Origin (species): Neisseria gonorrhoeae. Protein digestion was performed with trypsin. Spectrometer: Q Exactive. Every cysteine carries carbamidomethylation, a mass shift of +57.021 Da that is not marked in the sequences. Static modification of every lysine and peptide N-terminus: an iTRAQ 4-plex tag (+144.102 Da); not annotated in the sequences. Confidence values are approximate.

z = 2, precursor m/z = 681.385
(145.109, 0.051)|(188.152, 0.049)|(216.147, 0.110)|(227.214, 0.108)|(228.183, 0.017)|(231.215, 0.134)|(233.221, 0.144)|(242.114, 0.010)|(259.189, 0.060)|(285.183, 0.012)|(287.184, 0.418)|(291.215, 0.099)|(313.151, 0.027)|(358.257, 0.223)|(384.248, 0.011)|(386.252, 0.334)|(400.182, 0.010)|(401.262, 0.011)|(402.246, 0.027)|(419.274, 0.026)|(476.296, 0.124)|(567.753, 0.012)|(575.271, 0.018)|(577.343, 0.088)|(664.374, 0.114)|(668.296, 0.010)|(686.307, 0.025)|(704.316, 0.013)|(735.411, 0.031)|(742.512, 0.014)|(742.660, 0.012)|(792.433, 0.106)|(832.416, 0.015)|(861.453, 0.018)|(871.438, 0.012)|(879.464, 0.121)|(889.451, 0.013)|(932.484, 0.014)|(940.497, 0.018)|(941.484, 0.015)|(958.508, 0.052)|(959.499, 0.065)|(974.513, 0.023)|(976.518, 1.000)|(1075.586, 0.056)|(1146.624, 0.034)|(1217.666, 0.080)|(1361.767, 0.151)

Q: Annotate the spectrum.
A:
y1+ +K	291.215
y2+ +Q	419.274
y3+ +G	476.296
y4+ +T	577.343
y5+ +S	664.374
y6+ +A	735.411
y7+ +G	792.433
y8+ +S	879.464
y9+ +P	976.518
y10+ +V	1075.586
y11+ +A	1146.624
b1+ +A	216.147
b2+ +A	287.184
b3+ +V	386.252
y2-H2O+	401.262
y2-NH3+	402.246
y8-H2O+	861.453
y9-H2O+	958.508
y9-NH3+	959.499
a1+	188.152
a2+	259.189
a3+	358.257
prec+	1361.767
int. PSG	242.114
int. PSGA	313.151
int. PSGAS	400.182
whole tag	145.109

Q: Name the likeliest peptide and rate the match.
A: AAVPSGASTGQK
Match confidence: high